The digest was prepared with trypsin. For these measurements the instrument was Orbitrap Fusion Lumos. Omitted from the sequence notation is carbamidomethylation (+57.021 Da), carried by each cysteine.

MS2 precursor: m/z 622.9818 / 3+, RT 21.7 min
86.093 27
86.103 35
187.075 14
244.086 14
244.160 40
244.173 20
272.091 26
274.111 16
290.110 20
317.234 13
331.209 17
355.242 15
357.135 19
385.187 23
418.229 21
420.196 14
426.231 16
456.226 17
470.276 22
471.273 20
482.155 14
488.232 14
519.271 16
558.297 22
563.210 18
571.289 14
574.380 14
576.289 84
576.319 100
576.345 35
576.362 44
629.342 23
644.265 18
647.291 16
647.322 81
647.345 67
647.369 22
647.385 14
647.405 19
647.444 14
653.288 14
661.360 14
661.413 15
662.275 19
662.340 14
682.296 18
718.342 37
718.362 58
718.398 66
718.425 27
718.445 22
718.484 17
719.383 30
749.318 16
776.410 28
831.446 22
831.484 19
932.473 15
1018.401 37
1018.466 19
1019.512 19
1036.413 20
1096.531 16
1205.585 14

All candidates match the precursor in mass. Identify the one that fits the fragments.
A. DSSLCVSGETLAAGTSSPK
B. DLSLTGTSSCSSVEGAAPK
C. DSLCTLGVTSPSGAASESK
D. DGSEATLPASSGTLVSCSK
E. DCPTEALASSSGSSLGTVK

Best fit: A

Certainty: 99%
Fragment ions: y6 at 576.289 | y7 at 647.345 | y8 at 718.362 | y2 at 244.160 | b10-H2O at 1018.401 | Imm-L/I at 86.093 | b3-H2O at 272.091 | y9 at 831.446 | y6-H2O at 558.297 | y4 at 418.229 | b10 at 1036.413 | b6 at 662.275 | b6-H2O at 644.265 | b5 at 563.210 | b7 at 749.318 | y5 at 519.271 | y10 at 932.473 | y13 at 1205.585